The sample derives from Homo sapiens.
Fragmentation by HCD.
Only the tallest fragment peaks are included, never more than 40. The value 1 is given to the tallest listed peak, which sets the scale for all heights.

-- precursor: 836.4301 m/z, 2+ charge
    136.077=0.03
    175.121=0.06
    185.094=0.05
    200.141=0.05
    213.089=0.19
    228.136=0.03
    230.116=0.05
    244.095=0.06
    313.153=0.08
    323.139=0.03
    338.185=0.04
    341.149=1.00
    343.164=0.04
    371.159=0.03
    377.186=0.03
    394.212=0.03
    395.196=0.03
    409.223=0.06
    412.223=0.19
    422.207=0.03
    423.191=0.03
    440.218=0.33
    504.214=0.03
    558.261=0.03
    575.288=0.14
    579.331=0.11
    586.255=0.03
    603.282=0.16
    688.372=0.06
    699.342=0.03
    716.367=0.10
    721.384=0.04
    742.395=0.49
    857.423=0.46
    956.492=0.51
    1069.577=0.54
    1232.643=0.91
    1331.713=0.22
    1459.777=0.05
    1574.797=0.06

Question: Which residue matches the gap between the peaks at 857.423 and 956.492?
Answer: The peaks are 99.069 apart, matching valine (V) with residue mass 99.068.

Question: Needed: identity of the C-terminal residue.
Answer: Arginine (R).

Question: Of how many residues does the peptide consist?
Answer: The peptide has 14 residues.

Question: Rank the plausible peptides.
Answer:
1. PDQVYLVDYGLAYR: 0.99

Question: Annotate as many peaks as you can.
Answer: [(175.121, "y1"), (338.185, "y2"), (409.223, "y3"), (579.331, "y5"), (742.395, "y6"), (857.423, "y7"), (956.492, "y8"), (1069.577, "y9"), (1232.643, "y10"), (1331.713, "y11"), (1459.777, "y12"), (1574.797, "y13"), (213.089, "b2"), (341.149, "b3"), (440.218, "b4"), (603.282, "b5"), (716.367, "b6"), (721.384, "y12-18^2"), (323.139, "b3-18"), (422.207, "b4-18"), (423.191, "b4-17"), (586.255, "b5-17"), (699.342, "b6-17"), (185.094, "a2"), (313.153, "a3"), (412.223, "a4"), (575.288, "a5"), (688.372, "a6"), (200.141, "int QV-28"), (228.136, "int QV"), (244.095, "int DQ"), (343.164, "int DQV"), (136.077, "imm. Y")]

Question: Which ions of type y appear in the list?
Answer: y1, y2, y3, y5, y6, y7, y8, y9, y10, y11, y12 and y13.

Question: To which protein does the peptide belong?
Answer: Serine/threonine-protein kinase VRK1 (VRK1, Q99986), residues 190 to 203.

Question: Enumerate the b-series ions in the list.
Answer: b2, b3, b4, b5 and b6.